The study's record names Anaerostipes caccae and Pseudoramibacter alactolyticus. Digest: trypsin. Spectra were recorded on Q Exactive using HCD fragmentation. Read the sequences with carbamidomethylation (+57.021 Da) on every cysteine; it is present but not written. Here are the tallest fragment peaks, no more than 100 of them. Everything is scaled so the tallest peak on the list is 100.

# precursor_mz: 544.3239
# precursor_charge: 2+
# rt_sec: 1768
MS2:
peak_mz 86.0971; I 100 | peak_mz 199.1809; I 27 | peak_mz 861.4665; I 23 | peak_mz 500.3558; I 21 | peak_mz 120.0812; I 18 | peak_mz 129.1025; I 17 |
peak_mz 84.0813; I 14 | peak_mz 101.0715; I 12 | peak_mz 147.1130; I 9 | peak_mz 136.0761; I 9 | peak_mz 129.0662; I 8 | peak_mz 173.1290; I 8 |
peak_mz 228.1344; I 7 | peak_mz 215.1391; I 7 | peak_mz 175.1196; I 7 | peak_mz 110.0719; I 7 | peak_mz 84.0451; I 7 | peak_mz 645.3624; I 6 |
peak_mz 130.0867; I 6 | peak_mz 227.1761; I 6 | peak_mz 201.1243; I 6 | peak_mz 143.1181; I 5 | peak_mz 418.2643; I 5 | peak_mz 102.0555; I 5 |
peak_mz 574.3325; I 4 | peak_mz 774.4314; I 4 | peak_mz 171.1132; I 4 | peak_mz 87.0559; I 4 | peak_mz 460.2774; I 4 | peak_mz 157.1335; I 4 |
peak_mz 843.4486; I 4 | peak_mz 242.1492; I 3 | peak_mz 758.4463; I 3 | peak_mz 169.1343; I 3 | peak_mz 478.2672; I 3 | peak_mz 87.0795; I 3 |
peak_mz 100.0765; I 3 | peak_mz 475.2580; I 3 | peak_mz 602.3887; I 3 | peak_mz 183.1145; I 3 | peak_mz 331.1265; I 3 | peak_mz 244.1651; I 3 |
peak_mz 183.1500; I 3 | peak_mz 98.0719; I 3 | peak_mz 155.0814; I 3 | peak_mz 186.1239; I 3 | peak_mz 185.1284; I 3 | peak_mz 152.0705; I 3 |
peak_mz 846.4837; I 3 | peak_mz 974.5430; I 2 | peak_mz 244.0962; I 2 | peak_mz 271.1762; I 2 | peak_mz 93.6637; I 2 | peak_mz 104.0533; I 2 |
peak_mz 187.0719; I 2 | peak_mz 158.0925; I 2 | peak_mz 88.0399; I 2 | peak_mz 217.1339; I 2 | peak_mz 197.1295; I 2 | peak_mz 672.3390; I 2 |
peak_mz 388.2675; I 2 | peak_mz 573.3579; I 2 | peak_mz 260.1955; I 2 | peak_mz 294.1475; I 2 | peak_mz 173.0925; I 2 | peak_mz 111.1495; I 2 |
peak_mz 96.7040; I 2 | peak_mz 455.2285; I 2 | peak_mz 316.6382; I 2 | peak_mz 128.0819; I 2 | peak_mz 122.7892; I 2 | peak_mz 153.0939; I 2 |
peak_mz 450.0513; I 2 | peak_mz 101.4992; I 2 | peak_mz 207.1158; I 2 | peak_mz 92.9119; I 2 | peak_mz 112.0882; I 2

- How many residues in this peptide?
  11 amino acid residues.

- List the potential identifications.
  LLSGDAIGTLK
Reliability: 0.99

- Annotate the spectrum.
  {"imm L/I": 86.0971, "a(2)": 199.1809, "y(9)": 861.4665, "y(1)-H2O": 129.1025, "imm K-NH3": 84.0813, "y(1)": 147.1130, "int(LS-CO)": 173.1290, "int(TL)": 215.1391, "y(1)-NH3": 130.0867, "b(2)": 227.1761, "int(LS)": 201.1243, "int(IG-CO)": 143.1181, "y(4)": 418.2643, "y(8)": 774.4314, "int(IG)": 171.1132, "int(AI-CO)": 157.1335, "y(9)-H2O": 843.4486, "int(AIG)": 242.1492, "y(6)": 602.3887, "int(SGDA)": 331.1265, "int(AI)": 185.1284, "y(10)": 974.5430, "int(DA)": 187.0719, "imm D": 88.0399, "int(TL-H2O)": 197.1295, "y(2)": 260.1955}

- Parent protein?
  Hydroxymethylpyrimidine/phosphomethylpyrimidine kinase (thiD, B0MCA9, Anaerostipes caccae), residues 114 to 124.